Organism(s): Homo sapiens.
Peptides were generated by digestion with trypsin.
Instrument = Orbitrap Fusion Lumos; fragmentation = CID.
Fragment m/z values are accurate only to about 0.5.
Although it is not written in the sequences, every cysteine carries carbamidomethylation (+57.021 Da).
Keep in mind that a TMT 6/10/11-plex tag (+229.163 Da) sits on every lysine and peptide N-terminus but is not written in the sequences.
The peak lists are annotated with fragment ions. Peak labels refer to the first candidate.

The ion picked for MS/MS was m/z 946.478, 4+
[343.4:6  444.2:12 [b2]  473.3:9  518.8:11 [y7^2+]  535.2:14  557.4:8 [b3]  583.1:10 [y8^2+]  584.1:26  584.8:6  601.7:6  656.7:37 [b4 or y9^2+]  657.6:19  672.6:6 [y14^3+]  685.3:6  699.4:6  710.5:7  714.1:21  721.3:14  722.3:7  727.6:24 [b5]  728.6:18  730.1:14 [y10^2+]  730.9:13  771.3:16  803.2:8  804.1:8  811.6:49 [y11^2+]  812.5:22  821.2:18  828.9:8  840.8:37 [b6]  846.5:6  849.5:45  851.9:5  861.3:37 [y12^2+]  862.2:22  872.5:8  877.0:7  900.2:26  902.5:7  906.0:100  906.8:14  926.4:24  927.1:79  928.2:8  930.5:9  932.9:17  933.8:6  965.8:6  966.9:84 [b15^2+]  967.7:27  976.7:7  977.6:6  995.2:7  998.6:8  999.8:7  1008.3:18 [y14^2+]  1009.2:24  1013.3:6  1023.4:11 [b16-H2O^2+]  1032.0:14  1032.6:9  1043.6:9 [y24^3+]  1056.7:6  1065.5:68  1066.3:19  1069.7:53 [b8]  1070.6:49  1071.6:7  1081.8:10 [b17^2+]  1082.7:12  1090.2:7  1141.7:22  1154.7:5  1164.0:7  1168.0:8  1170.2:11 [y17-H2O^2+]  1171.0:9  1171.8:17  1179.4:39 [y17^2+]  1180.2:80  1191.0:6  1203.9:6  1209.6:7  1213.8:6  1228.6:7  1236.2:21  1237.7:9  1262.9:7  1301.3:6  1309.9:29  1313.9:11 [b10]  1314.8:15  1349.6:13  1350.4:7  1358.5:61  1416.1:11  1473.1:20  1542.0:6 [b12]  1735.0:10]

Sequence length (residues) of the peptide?
It contains 28 residues.

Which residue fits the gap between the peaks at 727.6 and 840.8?
Gap of 113.2 observed, consistent with residue mass 113.1 for leucine or isoleucine (L/I).

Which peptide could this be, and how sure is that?
VDIVAINDPFIDLNYMVYM[+15.9949]FQYDSTHGK, 98%

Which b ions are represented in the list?
b2, b3, b5, b6, b8, b10, b12, b15 and b17.

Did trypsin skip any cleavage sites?
It has none.